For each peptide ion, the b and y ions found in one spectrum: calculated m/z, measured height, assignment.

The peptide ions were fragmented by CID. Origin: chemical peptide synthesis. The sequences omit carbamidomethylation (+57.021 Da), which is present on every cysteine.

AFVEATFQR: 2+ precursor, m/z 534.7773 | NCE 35
mz[175.119] = 0.07 y1
mz[219.113] = 0.40 b2
mz[276.150] = 0.01 y4^2+
mz[303.178] = 0.13 y2
mz[311.669] = 0.01 y5^2+
mz[318.181] = 0.30 b3
mz[376.190] = 0.02 y6^2+
mz[425.725] = 0.68 y7^2+
mz[447.224] = 0.28 b4
mz[450.246] = 0.39 y3
mz[499.259] = 0.08 y8^2+
mz[518.261] = 0.31 b5
mz[551.294] = 0.58 y4
mz[619.309] = 0.22 b6
mz[622.331] = 0.68 y5
mz[751.373] = 1.00 y6
mz[766.377] = 0.07 b7
mz[850.442] = 0.77 y7
mz[894.436] = 0.14 b8
mz[997.510] = 0.01 y8

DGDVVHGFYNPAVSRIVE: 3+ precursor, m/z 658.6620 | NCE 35
mz[247.129] = 0.03 y2
mz[288.083] = 0.01 b3
mz[302.177] = 0.01 y5^2+
mz[312.143] = 0.01 b6^2+
mz[351.711] = 0.02 y6^2+
mz[360.213] = 0.02 y3
mz[387.151] = 0.01 b4
mz[387.229] = 0.01 y7^2+
mz[414.188] = 0.01 b8^2+
mz[435.756] = 0.24 y8^2+
mz[486.219] = 0.02 b5
mz[492.777] = 0.02 y9^2+
mz[516.314] = 0.04 y4
mz[552.741] = 0.06 b10^2+
mz[574.309] = 0.02 y10^2+
mz[601.267] = 0.11 b11^2+
mz[603.346] = 0.56 y5
mz[623.278] = 0.06 b6
mz[636.786] = 0.32 b12^2+
mz[676.354] = 0.01 y12^2+
mz[680.300] = 0.01 b7
mz[686.320] = 0.17 b13^2+
mz[702.414] = 0.33 y6
mz[729.836] = 0.06 b14^2+
mz[744.883] = 0.03 y13^2+
mz[773.452] = 0.07 y7
mz[794.418] = 0.04 y14^2+
mz[807.887] = 0.09 b15^2+
mz[827.368] = 0.02 b8
mz[864.429] = 0.46 b16^2+
mz[870.504] = 0.11 y8
mz[901.465] = 0.01 y16^2+
mz[913.963] = 1.00 b17^2+
mz[984.547] = 0.01 y9
mz[990.432] = 0.03 b9
mz[1104.474] = 0.11 b10
mz[1147.611] = 0.01 y10
mz[1201.527] = 0.01 b11
mz[1272.564] = 0.01 b12
mz[1371.633] = 0.01 b13

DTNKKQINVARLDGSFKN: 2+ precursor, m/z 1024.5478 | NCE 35
mz[331.125] = 0.01 b3
mz[408.224] = 0.01 y3
mz[459.220] = 0.01 b4
mz[495.256] = 0.01 y4
mz[552.278] = 0.14 y5
mz[587.315] = 0.04 b5
mz[667.305] = 0.02 y6
mz[667.365] = 0.02 y12^2+
mz[691.399] = 0.01 b12^2+
mz[715.373] = 0.02 b6
mz[731.394] = 0.01 y13^2+
mz[748.913] = 0.07 b13^2+
mz[780.389] = 0.03 y7
mz[795.442] = 0.02 y14^2+
mz[820.939] = 0.03 b15^2+
mz[828.457] = 0.04 b7
mz[859.489] = 0.03 y15^2+
mz[894.474] = 0.12 b16^2+
mz[916.510] = 0.04 y16^2+
mz[936.490] = 0.06 y8
mz[942.500] = 0.03 b8
mz[958.521] = 1.00 b17^2+
mz[967.034] = 0.47 y17^2+
mz[1007.527] = 0.89 y9
mz[1041.569] = 0.01 b9
mz[1106.595] = 0.02 y10
mz[1112.606] = 0.02 b10
mz[1220.638] = 0.07 y11
mz[1268.707] = 0.03 b11
mz[1333.722] = 0.05 y12
mz[1381.791] = 0.05 b12
mz[1461.781] = 0.08 y13
mz[1496.818] = 0.33 b13
mz[1553.839] = 0.01 b14
mz[1589.876] = 0.05 y14
mz[1640.871] = 0.01 b15
mz[1717.971] = 0.01 y15
mz[1787.940] = 0.01 b16

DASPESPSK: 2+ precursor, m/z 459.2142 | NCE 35
mz[147.113] = 0.05 y1
mz[187.071] = 0.26 b2
mz[234.145] = 0.23 y2
mz[274.103] = 0.44 b3
mz[274.140] = 0.44 y5^2+
mz[322.666] = 0.23 y6^2+
mz[331.198] = 0.12 y3
mz[366.182] = 0.51 y7^2+
mz[371.156] = 0.05 b4
mz[401.701] = 0.17 y8^2+
mz[418.230] = 0.27 y4
mz[500.199] = 0.08 b5
mz[547.272] = 0.07 y5
mz[587.231] = 0.17 b6
mz[644.325] = 1.00 y6
mz[684.284] = 0.03 b7
mz[731.357] = 0.45 y7
mz[771.316] = 0.05 b8
mz[802.394] = 0.01 y8